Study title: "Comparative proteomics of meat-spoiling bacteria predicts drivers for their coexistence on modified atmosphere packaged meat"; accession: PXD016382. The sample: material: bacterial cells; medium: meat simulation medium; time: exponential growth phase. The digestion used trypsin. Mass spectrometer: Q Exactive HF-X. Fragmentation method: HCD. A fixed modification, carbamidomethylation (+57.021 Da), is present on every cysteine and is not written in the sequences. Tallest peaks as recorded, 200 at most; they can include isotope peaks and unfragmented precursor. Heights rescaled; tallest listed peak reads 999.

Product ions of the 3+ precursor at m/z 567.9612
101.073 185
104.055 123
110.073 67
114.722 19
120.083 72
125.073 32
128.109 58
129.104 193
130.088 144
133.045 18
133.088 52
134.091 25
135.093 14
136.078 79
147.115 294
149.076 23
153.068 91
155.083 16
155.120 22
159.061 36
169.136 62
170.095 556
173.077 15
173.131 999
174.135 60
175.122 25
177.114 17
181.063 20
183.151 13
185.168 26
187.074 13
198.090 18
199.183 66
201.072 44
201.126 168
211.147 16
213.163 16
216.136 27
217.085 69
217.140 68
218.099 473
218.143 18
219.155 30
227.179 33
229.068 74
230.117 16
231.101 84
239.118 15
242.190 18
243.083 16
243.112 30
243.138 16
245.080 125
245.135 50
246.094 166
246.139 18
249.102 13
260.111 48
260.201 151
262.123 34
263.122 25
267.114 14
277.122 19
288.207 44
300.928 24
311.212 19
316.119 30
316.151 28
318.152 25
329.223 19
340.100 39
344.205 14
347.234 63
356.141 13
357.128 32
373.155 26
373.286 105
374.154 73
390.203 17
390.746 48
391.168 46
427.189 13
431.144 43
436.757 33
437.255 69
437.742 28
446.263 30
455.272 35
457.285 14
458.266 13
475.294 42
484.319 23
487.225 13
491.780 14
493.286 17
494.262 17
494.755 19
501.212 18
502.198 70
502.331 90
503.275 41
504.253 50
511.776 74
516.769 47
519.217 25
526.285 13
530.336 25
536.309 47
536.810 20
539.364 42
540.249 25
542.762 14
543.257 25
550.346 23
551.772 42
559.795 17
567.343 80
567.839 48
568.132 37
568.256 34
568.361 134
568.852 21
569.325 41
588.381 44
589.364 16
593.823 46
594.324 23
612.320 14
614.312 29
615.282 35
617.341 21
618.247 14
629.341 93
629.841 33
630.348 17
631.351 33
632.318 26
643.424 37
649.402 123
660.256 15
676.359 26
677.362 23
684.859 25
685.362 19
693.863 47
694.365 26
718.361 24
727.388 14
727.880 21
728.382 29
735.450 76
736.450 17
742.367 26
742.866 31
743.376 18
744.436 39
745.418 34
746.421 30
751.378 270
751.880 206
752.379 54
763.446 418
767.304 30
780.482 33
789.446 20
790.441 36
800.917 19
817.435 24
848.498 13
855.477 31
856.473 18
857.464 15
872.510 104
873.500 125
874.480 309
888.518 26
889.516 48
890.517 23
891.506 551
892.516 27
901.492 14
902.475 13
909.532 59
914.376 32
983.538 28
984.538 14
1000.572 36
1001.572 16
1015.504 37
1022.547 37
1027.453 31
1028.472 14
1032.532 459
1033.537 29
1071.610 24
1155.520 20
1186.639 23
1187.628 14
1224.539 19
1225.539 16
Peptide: TVDEADAQHFIQSIK - secure
Calculated monoisotopic mass: 1700.8370 Da
Error: +14.6 ppm
Intensity explained: 34%
Cleavages seen: 14 of 14
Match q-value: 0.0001
Source protein: Putative translation regulator (yvyE, A0A1D2LSU4)
Precursor neutral mass: 1700.862 Da
Fragment ions: Q immonium 101.07, H immonium 110.07, F immonium 120.08, y1-H2O 129.10, y1-NH3 130.09, y1 147.12, a2 173.13, a2 M+1 174.14, b2 201.13, y2-H2O 242.19, y2 260.20, internal DEA 316.12, b3 316.15, y3-H2O 329.22, y3 347.23, b4-H2O 427.19, internal DEAD 431.14, y7^2+ 436.76, y4-H2O 457.29, y4-NH3 458.27, y4 475.29, y8-H2O^2+ 491.78, internal QHFI 526.29, y9^2+ 536.31, y9^2+ M+1 536.81, y5 588.38, y10^2+ 593.82, y10^2+ M+1 594.32, y11^2+ 629.34, y11^2+ M+1 629.84, y11^2+ M+2 630.35, y12-H2O^2+ 684.86, y12-H2O^2+ M+1 685.36, y12^2+ 693.86, y12^2+ M+1 694.37, y6 735.45, y6 M+1 736.45, y13-H2O^2+ 742.37, y13-NH3^2+ 742.87, y13^2+ 751.38, y13^2+ M+1 751.88, y13^2+ M+2 752.38, y14^2+ 800.92, y7-NH3 855.48, y7-NH3 M+1 856.47, y7 872.51, y8-NH3 983.54, y8-NH3 M+1 984.54, y8 1000.57, y8 M+1 1001.57, y9 1071.61, y10 1186.64
Probable second peptide in the scan: LIEHLLEIR, 2+, precursor 568.35. Ions: y1 175.12, b2 227.18, y2 288.21, b4 493.29, y4 530.34, y5 643.42, y6 780.48, b7 848.50, y7 909.53